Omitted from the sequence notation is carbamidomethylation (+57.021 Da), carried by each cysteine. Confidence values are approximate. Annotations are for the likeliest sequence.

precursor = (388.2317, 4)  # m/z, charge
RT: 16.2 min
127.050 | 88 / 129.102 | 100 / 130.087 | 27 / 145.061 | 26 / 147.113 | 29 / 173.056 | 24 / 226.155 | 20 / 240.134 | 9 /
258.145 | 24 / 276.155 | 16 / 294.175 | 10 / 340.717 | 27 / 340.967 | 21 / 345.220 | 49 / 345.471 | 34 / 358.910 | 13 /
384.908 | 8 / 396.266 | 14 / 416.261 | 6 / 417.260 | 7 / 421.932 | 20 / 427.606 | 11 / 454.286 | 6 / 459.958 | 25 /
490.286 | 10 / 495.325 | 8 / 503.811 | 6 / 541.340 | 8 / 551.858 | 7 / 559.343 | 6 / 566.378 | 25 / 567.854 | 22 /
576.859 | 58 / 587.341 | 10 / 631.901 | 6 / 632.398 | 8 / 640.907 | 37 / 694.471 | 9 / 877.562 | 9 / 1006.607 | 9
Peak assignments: 147.113 [y1], 276.155 [y2], 490.286 [y4], 587.341 [y5], 294.175 [y5^2+], 541.340 [y9^2+], 576.859 [y10^2+], 384.908 [y10^3+], 640.907 [y11^2+], 427.606 [y11^3+], 459.958 [y12^3+], 345.220 [y12^4+], 173.056 [b2], 129.102 [y1-18], 130.087 [y1-17], 258.145 [y2-18], 567.854 [y10-18^2+], 631.901 [y11-18^2+], 632.398 [y11-17^2+], 145.061 [a2], 226.155 [int PK], 566.378 [int PKALR], 345.471 [y12^4+ 13C]
Possible peptides:
1. GDPKALRPKPTLEK [99%]
Mods: none; Calculated mass: 1548.8988 Da; Mass error: -0.7 ppm; Explained intensity: 69%; Bonds covered: 8 of 13; Order taken from the database: G1-D2, L6-K9, T11-L12

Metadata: Recorded for this sample: run type: standard. For these spectra the fragmentation method was HCD. The peptides are synthetic standards.